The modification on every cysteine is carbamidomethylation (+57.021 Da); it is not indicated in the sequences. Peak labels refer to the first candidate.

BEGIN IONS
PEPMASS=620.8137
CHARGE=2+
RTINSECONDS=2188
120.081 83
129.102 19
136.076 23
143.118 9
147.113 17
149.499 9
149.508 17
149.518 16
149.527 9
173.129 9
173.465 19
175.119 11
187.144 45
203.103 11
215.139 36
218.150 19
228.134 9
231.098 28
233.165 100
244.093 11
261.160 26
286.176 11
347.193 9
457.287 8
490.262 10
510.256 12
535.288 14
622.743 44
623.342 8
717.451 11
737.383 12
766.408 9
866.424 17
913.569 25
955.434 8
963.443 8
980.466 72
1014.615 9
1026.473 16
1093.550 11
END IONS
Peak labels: 147.113 y1 | 218.150 y2 | 347.193 y3 | 510.256 y4 | 623.342 y5 | 737.383 y6 | 866.424 y7 | 980.466 y8 | 1093.550 y9 | 261.160 b2 | 129.102 y1-18 | 963.443 y8-17 | 233.165 a2 | 228.134 LN internal | 244.093 NE internal | 120.081 Imm-F | 136.076 Imm-Y
Ranking:
#1 FLNENLYEAK (almost certain, 99%)
Mods: none
Formula: C57H85N13O18
Precursor mass error: -0.6 ppm
Observed mass: 1239.613 Da
Cleavage: one end was not made by the enzyme
Order not shown by the fragments: none

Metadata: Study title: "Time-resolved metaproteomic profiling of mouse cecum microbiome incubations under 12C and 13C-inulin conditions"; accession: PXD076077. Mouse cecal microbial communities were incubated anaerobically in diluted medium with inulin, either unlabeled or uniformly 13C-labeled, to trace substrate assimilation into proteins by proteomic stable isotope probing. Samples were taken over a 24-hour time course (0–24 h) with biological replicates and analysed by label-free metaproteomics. The protease here was trypsin. Precursors were fragmented using HCD; instrument: Orbitrap Fusion.